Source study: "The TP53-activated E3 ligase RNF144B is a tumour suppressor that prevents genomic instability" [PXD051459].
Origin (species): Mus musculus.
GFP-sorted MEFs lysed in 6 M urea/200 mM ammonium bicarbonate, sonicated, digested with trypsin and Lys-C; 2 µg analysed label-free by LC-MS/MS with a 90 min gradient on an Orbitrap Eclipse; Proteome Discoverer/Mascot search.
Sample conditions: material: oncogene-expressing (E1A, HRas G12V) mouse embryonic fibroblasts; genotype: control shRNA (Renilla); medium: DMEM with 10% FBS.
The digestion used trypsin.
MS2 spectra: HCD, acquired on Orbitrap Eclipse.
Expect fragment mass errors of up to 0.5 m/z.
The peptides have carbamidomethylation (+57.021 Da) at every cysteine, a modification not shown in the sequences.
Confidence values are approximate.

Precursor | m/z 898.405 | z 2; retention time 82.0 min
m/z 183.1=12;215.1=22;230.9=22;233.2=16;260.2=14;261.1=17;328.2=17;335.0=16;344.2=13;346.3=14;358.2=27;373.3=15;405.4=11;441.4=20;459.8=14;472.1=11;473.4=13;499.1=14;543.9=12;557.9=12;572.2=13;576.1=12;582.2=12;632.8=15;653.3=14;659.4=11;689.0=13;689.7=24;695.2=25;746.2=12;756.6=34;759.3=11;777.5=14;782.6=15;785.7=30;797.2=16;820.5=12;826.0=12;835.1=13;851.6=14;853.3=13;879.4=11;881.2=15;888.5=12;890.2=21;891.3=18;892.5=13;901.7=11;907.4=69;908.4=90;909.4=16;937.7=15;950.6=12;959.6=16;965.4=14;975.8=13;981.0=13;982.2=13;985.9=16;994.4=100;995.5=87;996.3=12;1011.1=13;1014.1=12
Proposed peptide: MTIEDVLSPDTCVCR (confident, 99%)
Cleavages seen: 6 of 14
From protein: G-patch domain and KOW motifs-containing protein (Gpkow, Q56A08)
Residues: 393-407
Residues the ladder does not order: M1-T2, E4-L7, P9-D10, T11-V13, C14-R15
What each peak is:
m/z 183.1=12 "?";215.1=22 "b2-H2O";230.9=22 "?";233.2=16 "b2";260.2=14 "?";261.1=17 "?";328.2=17 "b3-H2O";335.0=16 "y2";344.2=13 "?";346.3=14 "b3";358.2=27 "?";373.3=15 "?";405.4=11 "?";441.4=20 "?";459.8=14 "?";472.1=11 "?";473.4=13 "?";499.1=14 "?";543.9=12 "?";557.9=12 "?";572.2=13 "b5-H2O";576.1=12 "?";582.2=12 "?";632.8=15 "?";653.3=14 "?";659.4=11 "?";689.0=13 "?";689.7=24 "?";695.2=25 "y5";746.2=12 "?";756.6=34 "?";759.3=11 "?";777.5=14 "?";782.6=15 "y13++";785.7=30 "?";797.2=16 "?";820.5=12 "?";826.0=12 "?";835.1=13 "?";851.6=14 "?";853.3=13 "?";879.4=11 "?";881.2=15 "?";888.5=12 "?";890.2=21 "?";891.3=18 "?";892.5=13 "?";901.7=11 "?";907.4=69 "y7";908.4=90 "?";909.4=16 "?";937.7=15 "?";950.6=12 "?";959.6=16 "?";965.4=14 "?";975.8=13 "?";981.0=13 "?";982.2=13 "?";985.9=16 "?";994.4=100 "y8";995.5=87 "?";996.3=12 "?";1011.1=13 "?";1014.1=12 "?"